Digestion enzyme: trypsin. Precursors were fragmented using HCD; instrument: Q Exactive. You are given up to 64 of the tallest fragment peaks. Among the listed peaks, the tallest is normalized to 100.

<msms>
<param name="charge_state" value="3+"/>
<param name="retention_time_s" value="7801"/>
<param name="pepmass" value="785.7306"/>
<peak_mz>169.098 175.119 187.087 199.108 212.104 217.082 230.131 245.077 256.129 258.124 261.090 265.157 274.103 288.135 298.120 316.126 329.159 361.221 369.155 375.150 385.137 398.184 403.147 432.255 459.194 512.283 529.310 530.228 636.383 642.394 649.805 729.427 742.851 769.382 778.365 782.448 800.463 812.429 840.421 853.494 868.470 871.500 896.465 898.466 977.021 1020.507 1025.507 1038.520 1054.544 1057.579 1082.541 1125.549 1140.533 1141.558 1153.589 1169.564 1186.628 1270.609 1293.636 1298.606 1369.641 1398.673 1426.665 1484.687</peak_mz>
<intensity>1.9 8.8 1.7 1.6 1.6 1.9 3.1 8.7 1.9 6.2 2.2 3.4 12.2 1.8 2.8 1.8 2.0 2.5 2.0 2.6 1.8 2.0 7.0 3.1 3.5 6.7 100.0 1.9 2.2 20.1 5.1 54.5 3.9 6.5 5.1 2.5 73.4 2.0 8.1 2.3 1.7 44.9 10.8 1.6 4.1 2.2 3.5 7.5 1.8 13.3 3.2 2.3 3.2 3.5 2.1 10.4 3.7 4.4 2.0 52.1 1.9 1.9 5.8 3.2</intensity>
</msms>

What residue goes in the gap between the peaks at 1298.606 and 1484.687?
A difference of 186.081 is observed; it matches tryptophan (W), residue mass 186.079.

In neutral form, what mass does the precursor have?
2354.170 Da = 3 × (m/z − 1.00728).

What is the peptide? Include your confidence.
SADEPLRAPTMEWAASLPASVR
ID confidence: very strong, 99%

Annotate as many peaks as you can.
169.10,AP internal
175.12,y1+
199.11,PT internal
217.08,DE-CO internal
245.08,DE internal
256.13,PAS internal
258.12,WA internal
261.09,ME internal
265.16,y5++
274.10,b3+
329.16,WAA internal
361.22,y3+
375.15,a4+
385.14,b4-H2O+
403.15,b4+
432.26,y4+
459.19,PTME internal
512.28,y5-NH3+
529.31,y5+
636.38,PLRAPT internal
642.39,y6+
649.81,b12++
729.43,y7+
742.85,b13++
769.38,b7+
778.37,b14++
782.45,y8-H2O+
800.46,y8+
812.43,a8+
840.42,b8+
853.49,y9-H2O+
871.50,y9+
977.02,y18++
1020.51,b10-H2O+
1038.52,b10+
1057.58,y10+
1169.56,b11+
1186.63,y11+
1270.61,a12+
1298.61,b12+
1484.69,b13+

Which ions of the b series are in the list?
b3, b4, b7, b8, b10, b11, b12, b13 and b14.

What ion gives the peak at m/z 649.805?
Ion b12++ is the peak at m/z 649.805: the first 12 residues (SADEPLRAPTME), charge 2+.

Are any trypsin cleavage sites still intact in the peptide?
1 altogether: after R7.

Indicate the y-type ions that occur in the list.
y1, y3, y4, y5, y6, y7, y8, y9, y10, y11 and y18.